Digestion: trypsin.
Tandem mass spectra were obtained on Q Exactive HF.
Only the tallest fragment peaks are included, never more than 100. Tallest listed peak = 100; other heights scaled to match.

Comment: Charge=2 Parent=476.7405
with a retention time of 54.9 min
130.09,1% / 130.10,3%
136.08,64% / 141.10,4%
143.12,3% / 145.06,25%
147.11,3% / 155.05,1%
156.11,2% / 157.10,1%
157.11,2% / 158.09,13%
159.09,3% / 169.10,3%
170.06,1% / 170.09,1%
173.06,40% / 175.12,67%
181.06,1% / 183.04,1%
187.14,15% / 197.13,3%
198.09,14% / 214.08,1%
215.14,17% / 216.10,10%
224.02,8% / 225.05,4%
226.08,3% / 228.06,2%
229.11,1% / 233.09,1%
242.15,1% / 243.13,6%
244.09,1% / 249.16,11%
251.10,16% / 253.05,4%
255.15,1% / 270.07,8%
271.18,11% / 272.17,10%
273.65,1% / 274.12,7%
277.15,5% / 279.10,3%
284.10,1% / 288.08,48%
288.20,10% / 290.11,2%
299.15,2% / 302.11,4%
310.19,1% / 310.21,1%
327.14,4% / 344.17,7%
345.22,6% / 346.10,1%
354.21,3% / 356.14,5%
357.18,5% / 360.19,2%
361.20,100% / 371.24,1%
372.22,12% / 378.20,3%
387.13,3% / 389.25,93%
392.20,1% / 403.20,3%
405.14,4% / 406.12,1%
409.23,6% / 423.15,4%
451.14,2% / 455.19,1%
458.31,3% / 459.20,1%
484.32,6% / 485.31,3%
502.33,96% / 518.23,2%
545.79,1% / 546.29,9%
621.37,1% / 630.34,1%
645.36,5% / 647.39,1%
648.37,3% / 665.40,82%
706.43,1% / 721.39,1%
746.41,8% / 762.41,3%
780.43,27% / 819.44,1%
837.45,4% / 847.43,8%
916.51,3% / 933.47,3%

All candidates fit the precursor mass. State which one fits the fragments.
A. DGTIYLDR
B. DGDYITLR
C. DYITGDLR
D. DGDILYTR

B. b and y ion matches: 4 for A, 10 for B, 4 for C and 6 for D.

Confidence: 0.99
Peaks accounted for:
m/z 175.12: y1
m/z 288.20: y2
m/z 389.25: y3
m/z 502.33: y4
m/z 665.40: y5
m/z 780.43: y6
m/z 837.45: y7
m/z 173.06: b2
m/z 288.08: b3
m/z 451.14: b4
m/z 157.11: y1-H2O
m/z 158.09: y1-NH3
m/z 271.18: y2-NH3
m/z 371.24: y3-H2O
m/z 372.22: y3-NH3
m/z 484.32: y4-H2O
m/z 485.31: y4-NH3
m/z 647.39: y5-H2O
m/z 648.37: y5-NH3
m/z 762.41: y6-H2O
m/z 819.44: y7-H2O
m/z 155.05: b2-H2O
m/z 270.07: b3-H2O
m/z 145.06: a2
m/z 423.15: a4
m/z 187.14: internal-IT-CO
m/z 197.13: internal-IT-H2O
m/z 215.14: internal-IT
m/z 249.16: internal-YI-CO
m/z 251.10: internal-DY-CO
m/z 277.15: internal-YI
m/z 279.10: internal-DY
m/z 360.19: internal-YIT-H2O
m/z 378.20: internal-YIT
m/z 136.08: imm. Y